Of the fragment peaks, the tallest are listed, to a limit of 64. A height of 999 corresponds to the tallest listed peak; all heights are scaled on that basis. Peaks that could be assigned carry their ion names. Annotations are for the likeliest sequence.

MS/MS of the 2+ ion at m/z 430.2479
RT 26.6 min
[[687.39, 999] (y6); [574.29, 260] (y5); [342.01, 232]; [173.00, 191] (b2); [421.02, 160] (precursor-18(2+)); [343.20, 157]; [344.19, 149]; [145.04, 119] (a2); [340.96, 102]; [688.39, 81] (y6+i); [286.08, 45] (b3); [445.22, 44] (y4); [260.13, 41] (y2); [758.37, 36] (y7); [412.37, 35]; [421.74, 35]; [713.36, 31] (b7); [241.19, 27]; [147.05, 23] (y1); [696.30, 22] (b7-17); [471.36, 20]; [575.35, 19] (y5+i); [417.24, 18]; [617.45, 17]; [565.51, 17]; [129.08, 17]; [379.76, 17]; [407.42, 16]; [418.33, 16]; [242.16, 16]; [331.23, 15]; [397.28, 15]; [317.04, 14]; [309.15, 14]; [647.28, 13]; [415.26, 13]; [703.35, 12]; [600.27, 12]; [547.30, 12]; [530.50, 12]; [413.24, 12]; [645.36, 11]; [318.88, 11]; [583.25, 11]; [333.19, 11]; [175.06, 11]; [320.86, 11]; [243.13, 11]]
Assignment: TAIENALK (firm, 99%)
Calculated monoisotopic mass: 858.4811 Da | Mass error: +0.2 ppm | Bonds covered: 6 of 7 | Measured neutral mass: 858.481 Da | Residues whose order the peaks leave open: N5-A6

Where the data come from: Digested with trypsin. Data were collected with CID fragmentation on LTQ Orbitrap Velos. Fragments were measured at unit resolution, so match them within 0.5 m/z.